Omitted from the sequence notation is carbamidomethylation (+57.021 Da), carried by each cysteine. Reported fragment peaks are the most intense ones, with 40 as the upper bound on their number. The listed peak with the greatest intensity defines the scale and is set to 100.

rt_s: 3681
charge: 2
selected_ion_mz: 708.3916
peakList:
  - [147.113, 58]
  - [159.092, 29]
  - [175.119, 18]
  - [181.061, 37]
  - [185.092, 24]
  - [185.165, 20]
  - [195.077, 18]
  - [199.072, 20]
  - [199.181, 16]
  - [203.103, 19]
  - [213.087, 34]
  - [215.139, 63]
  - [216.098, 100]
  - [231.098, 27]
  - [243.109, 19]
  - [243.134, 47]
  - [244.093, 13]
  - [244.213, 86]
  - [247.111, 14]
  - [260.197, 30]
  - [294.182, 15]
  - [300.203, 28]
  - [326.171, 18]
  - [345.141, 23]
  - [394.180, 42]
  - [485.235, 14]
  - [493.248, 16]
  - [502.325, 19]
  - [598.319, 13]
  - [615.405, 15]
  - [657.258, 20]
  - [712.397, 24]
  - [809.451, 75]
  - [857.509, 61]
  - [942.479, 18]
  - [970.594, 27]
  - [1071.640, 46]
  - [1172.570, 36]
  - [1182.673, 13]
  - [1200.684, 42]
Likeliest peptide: SQETINQIEILK
Confidence: 0.99
Elemental formula: C61H106N16O22 | Calculated mass: 1414.7668 Da | Bonds covered: 8 of 11 | Observed mass: 1414.769 Da | Residues the ladder does not order: S1-Q2, N6-Q7, E9-I10
What each peak is: y(1) at 147.113; b(2)-NH3 at 199.072; b(2) at 216.098; y(2) at 260.197; b(3) at 345.141; int(NQIE) at 485.235; y(4) at 502.325; y(5) at 615.405; y(7) at 857.509; y(8) at 970.594; y(9) at 1071.640; y(10)-H2O at 1182.673; y(10) at 1200.684

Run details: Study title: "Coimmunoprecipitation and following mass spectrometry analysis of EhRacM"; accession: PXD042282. Sample: Entamoeba histolytica HM-1:IMSS. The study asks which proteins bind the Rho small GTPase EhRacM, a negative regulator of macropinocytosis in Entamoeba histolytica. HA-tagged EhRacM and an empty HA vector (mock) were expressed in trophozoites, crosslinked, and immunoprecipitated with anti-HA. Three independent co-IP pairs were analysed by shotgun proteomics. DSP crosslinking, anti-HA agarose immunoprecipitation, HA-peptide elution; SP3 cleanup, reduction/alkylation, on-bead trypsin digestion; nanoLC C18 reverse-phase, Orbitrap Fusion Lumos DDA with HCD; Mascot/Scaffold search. Sample conditions: strain: HM-1:IMSS; material: trophozoites; genotype: HA-EhRacM overexpression; treatment: DSP crosslinking; medium: BIS medium; extract: anti-HA co-immunoprecipitation eluate. The protease used was trypsin. The experiment used Orbitrap Fusion Lumos as its mass spectrometer.